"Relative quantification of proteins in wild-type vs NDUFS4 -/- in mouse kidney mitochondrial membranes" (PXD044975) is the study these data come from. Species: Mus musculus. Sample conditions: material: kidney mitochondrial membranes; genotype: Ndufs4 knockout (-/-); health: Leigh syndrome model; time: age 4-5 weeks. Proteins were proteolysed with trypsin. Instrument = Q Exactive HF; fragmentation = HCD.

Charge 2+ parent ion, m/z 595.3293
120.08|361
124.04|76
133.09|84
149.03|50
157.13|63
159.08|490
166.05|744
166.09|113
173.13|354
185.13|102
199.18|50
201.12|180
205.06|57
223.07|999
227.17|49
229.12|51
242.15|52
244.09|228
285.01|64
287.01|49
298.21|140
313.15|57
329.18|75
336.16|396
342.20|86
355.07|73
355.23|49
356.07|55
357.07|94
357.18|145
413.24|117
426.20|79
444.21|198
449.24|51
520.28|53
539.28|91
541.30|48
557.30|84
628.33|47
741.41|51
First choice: SLQDIIAILGM(+15.99)
How sure: high, 99%
Modifications: oxidation on M11; Mass error: +1.4 ppm; Bonds covered: 9 of 10; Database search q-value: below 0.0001; Source protein: ATP synthase F(1) complex catalytic subunit beta, mitochondrial (Atp5f1b, P56480); Taxon: Mus musculus; Specificity: one end was not made by the enzyme; Stretches of unproven order: S1-L2
Fragment assignments: {"y1": 166.05, "y2": 223.07, "y3": 336.16, "y4": 449.24, "y5": 520.28, "b2": 201.12, "b3": 329.18, "b4": 444.21, "b5": 557.30, "b7": 741.41, "y2-CH4SO": 159.08, "y2-H2O": 205.06, "b4-H2O": 426.20, "b5-H2O": 539.28, "a2": 173.13, "int(IA-CO)": 157.13, "int(IA)": 185.13, "int(II-CO)": 199.18, "int(II)": 227.17, "int(DI)": 229.12, "int(LQ)": 242.15, "int(QD)": 244.09, "int(IIA)": 298.21, "int(DII)": 342.20, "int(AILG)": 355.23, "int(LQD)": 357.18, "int(DIIA)": 413.24}